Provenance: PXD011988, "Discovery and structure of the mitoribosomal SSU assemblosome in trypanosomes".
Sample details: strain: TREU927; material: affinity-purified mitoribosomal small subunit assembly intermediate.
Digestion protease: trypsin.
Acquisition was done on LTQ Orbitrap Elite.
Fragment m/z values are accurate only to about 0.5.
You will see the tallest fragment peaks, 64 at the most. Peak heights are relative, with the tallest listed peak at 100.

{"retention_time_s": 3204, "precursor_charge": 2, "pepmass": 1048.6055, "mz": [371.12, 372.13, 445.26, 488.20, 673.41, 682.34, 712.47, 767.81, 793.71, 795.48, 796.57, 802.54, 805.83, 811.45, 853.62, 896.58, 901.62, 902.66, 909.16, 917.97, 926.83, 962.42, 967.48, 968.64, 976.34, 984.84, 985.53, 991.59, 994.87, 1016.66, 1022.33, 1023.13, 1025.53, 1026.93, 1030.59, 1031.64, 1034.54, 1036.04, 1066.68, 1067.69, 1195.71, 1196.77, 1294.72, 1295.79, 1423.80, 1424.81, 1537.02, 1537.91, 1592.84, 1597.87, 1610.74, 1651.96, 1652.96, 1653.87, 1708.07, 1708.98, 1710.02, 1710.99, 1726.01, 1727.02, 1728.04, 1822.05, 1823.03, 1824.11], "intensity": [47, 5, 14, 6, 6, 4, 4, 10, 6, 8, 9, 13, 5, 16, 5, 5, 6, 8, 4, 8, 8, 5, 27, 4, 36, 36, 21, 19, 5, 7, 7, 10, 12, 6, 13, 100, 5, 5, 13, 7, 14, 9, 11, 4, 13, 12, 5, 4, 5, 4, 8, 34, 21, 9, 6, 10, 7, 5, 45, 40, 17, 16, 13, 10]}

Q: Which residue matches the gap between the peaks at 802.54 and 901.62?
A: The gap is 99.08, which matches valine (V), residue mass 99.07.

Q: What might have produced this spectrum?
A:
1. RVDPLTLTAVEVEIDGIKK	0.99

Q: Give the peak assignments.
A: y4 at 445.26; y6 at 673.41; y7 at 802.54; y8 at 901.62; y9 at 1030.59; y16 at 1726.01; b3 at 371.12; b6 at 682.34; b7 at 795.48; b8 at 896.58; b9 at 967.48; b10 at 1066.68; b11 at 1195.71; b12 at 1294.72; b13 at 1423.80; b13^2 at 712.47; b14 at 1537.02; b15 at 1651.96; b16 at 1708.98; b17 at 1822.05; y16-H2O at 1708.07; b3 iso1 at 372.13; b9 iso1 at 968.64; b10 iso1 at 1067.69; b11 iso1 at 1196.77; b12 iso1 at 1295.79; b13 iso1 at 1424.81; b14 iso1 at 1537.91; b15 iso1 at 1652.96; b16 iso1 at 1710.02; y16 iso1 at 1727.02

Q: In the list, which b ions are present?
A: b3, b6, b7, b8, b9, b10, b11, b12, b13, b14, b15, b16 and b17.

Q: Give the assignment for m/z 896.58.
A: The peak at m/z 896.58 belongs to b8, i.e. the first 8 residues (RVDPLTLT), charge 1+.

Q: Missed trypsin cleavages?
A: Uncut after R1 and K18; total 2.

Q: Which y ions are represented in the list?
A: y4, y6, y7, y8, y9 and y16.